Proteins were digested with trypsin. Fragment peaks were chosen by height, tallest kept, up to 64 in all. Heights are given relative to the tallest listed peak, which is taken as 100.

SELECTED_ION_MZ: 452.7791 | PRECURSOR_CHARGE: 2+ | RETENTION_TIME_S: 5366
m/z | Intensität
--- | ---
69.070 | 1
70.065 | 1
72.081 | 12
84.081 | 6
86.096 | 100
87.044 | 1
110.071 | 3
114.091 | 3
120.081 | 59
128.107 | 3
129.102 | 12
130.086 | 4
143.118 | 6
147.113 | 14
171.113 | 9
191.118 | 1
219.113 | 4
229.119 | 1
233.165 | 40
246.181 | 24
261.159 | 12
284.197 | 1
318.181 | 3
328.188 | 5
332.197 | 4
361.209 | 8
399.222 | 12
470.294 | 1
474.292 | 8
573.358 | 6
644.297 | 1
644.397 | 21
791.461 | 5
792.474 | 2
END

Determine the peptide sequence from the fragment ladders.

The neutral mass is 903.544 Da for the 2+ precursor at m/z 452.7791.

y series from the C-terminal end, starting value H2O + H+ (19.018):
y1 147.113: +128.095 = K
y2 246.181: +99.068 = V
y3 361.209: +115.028 = D
y4 474.292: +113.083 = L/I
y5 573.358: +99.066 = V
y6 644.397: +71.039 = A
y7 791.461: +147.064 = F
Last y ion to whole peptide (MH+): 113.09 = L/I

From a start of one proton (1.007), the b ions read from the N-terminal end:
b2 261.159: +260.152 = a gap that could be F + L/I
b3 332.197: +71.038 = A

LFAVLDVK, calculated mass 903.543 Da, is the peptide that was matched. The steps do not tell L from I, so the letters chosen there are not shown by the ladders.

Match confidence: 0.99
Annotation: {"86.096": "imm(L/I)", "120.081": "imm(F)", "233.165": "a2", "246.181": "y2", "644.397": "y6", "147.113": "y1", "261.159": "b2", "399.222": "int AVLD", "129.102": "y1-H2O", "72.081": "imm(V)", "171.113": "int AV", "361.209": "y3", "474.292": "y4", "143.118": "int AV-CO", "573.358": "y5", "84.081": "imm(K-NH3)", "791.461": "y7", "328.188": "int VLD", "130.086": "y1-NH3", "219.113": "int FA", "332.197": "b3", "318.181": "int FAV", "191.118": "int FA-CO", "229.119": "int LD", "284.197": "int AVL"}